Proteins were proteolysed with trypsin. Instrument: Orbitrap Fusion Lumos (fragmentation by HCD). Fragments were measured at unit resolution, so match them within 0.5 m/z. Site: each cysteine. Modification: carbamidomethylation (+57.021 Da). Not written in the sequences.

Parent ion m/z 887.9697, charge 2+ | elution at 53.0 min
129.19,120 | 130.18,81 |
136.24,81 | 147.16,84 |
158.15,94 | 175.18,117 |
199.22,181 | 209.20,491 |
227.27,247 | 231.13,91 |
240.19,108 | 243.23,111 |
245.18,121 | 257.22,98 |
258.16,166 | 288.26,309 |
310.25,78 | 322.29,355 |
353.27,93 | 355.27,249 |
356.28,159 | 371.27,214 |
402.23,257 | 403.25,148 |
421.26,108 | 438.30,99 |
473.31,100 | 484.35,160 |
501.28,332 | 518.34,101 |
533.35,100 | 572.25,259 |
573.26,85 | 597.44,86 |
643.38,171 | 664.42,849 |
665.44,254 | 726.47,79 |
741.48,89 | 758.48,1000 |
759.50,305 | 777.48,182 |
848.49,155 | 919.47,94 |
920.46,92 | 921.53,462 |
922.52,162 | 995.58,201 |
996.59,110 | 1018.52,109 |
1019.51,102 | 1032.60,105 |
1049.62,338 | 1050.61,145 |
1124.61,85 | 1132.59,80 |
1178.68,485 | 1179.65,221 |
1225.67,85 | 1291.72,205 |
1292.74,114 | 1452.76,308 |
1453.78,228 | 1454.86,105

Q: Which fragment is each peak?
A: 175.18 -> y1, 288.26 -> y2, 533.35 -> y5, 758.48 -> y8, 921.53 -> y9, 1049.62 -> y10, 1178.68 -> y11, 1291.72 -> y12, 227.27 -> b2, 356.28 -> b3, 484.35 -> b4, 597.44 -> b5, 726.47 -> b6, 158.15 -> y1-NH3, 643.38 -> y7-H2O, 741.48 -> y8-NH3, 1032.60 -> y10-NH3, 209.20 -> b2-H2O, 1225.67 -> b11-NH3, 199.22 -> a2, 136.24 -> imm Y, 759.50 -> y8 isotope, 922.52 -> y9 isotope, 1050.61 -> y10 isotope, 1179.65 -> y11 isotope, 1292.74 -> y12 isotope

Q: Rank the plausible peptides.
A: ILEQLEQYPGASSAIR (0.99)

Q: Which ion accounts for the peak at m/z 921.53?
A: m/z 921.53 is identified as y9, representing the last 9 residues (YPGASSAIR), charge 1+.

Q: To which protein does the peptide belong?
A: CYRIA/CYRIB Rac1 binding domain-containing protein (A0A913XTP9), residues 50 to 65.

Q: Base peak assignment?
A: The peak at m/z 758.48 is assigned to y8, which represents the last 8 residues (PGASSAIR), charge 1+.